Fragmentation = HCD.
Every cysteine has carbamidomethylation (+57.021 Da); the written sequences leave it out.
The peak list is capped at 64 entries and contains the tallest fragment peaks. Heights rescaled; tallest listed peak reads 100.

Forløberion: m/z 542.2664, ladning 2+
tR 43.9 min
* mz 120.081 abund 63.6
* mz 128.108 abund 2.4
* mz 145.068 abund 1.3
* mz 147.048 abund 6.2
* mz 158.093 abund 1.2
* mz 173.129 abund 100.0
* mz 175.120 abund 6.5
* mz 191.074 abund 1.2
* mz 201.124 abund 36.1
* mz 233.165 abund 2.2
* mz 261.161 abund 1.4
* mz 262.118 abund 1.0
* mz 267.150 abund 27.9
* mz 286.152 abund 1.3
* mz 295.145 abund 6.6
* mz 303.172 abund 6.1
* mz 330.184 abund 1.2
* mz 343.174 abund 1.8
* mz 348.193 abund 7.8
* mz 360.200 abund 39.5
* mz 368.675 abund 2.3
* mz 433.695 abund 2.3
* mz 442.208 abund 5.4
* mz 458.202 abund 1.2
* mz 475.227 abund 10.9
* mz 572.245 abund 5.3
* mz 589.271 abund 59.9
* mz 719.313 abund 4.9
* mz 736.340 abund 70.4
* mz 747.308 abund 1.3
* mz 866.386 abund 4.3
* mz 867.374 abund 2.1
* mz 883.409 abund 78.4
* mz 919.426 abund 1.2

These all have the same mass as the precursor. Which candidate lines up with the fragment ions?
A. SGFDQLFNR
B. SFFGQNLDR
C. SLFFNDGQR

Choose C, SLFFNDGQR. Ion matches (b and y): 1 for A, 1 for B and 10 for C.

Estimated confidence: 0.99
Fragment assignments: 175.120 [y_1 +R], 360.200 [y_3 +GQ], 475.227 [y_4 +D], 589.271 [y_5 +N], 736.340 [y_6 +F], 368.675 [y_6^2], 883.409 [y_7 +F], 442.208 [y_7^2], 201.124 [b_2 +SL], 348.193 [b_3 +F], 158.093 [y_1-17], 286.152 [y_2-17], 343.174 [y_3-17], 458.202 [y_4-17], 572.245 [y_5-17], 719.313 [y_6-17], 866.386 [y_7-17], 433.695 [y_7-17^2], 330.184 [b_3-18], 173.129 [a_2], 233.165 [internal LF-28], 261.161 [internal LF], 262.118 [internal FN], 267.150 [internal FF-28], 295.145 [internal FF], 120.081 [imm. F]